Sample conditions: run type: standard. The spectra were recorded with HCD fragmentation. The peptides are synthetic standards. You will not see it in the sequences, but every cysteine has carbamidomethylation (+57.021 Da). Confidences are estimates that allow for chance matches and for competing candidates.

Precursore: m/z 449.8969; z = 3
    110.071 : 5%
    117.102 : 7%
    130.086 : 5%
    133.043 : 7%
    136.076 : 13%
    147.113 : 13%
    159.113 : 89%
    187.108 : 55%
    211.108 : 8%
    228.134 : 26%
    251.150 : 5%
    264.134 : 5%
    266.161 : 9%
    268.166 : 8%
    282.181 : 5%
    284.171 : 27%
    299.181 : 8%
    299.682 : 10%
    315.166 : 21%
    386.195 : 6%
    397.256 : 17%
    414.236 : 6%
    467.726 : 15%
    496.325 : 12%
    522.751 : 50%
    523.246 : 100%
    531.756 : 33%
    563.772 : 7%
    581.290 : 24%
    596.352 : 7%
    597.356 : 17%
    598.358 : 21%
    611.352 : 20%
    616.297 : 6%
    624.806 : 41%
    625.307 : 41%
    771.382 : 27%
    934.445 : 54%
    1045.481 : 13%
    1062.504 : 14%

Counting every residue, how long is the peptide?
11 amino acid residues.

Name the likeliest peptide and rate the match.
#1 VSVQYCDVLHK, probability 99%

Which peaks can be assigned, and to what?
147.11 (y1 +K), 284.17 (y2 +H), 397.26 (y3 +L), 496.33 (y4 +V), 611.35 (y5 +D), 771.38 (y6 +C), 386.20 (y6++), 934.45 (y7 +Y), 467.73 (y7++), 1062.50 (y8 +Q), 531.76 (y8++), 581.29 (y9++ +V), 624.81 (y10++ +S), 187.11 (b2 +VS), 414.24 (b4 +VQ), 130.09 (y1-NH3), 266.16 (y2-H2O), 1045.48 (y8-NH3), 522.75 (y8-H2O++), 523.25 (y8-NH3++), 616.30 (y10-NH3++), 268.17 (b3-H2O), 159.11 (a2), 228.13 (internal VQ), 251.15 (internal LH), 315.17 (internal SVQ), 110.07 (imm. H), 133.04 (imm. C(cam)), 136.08 (imm. Y), 625.31 (y10++ isotope)

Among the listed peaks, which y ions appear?
y1, y2, y3, y4, y5, y6, y7, y8, y9 and y10.

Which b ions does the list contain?
b2 and b4.